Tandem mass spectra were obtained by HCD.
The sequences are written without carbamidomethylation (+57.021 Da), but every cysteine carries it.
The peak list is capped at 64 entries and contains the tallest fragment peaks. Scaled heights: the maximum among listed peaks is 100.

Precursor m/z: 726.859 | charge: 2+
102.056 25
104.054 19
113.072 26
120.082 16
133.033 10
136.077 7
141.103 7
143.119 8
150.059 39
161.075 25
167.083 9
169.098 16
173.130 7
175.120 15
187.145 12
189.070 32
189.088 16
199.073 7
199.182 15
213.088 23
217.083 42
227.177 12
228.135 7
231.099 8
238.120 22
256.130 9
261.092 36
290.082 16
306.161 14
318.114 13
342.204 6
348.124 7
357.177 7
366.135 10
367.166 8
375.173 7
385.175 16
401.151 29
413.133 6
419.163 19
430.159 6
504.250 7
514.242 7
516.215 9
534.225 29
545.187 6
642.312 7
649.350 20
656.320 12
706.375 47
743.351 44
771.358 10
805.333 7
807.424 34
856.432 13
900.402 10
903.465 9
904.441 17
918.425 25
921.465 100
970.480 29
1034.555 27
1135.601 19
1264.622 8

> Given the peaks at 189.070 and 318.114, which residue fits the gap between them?
They sit 129.044 apart, and that matches glutamate (E) (residue mass 129.043).

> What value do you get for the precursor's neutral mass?
1451.703 Da, from (m/z − 1.00728) × 2.

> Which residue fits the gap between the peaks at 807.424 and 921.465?
The interval measures 114.041 and matches asparagine (N), residue mass 114.043.

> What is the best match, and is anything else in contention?
GMETINTGPFVMR [confident]

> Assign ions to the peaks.
102.06 [E immonium], 104.05 [M immonium], 120.08 [F immonium], 161.08 [a(2)], 175.12 [y(1)], 189.07 [b(2)], 213.09 [ET-18 internal], 228.14 [IN internal], 231.10 [ET internal], 238.12 [TGP-18 internal], 256.13 [TGP internal], 261.09 [ME internal], 306.16 [y(2)], 318.11 [b(3)], 401.15 [b(4)-18], 419.16 [b(4)], 649.35 [y(5)], 706.38 [y(6)], 807.42 [y(7)], 904.44 [y(8)-17], 921.47 [y(8)], 1034.56 [y(9)], 1135.60 [y(10)]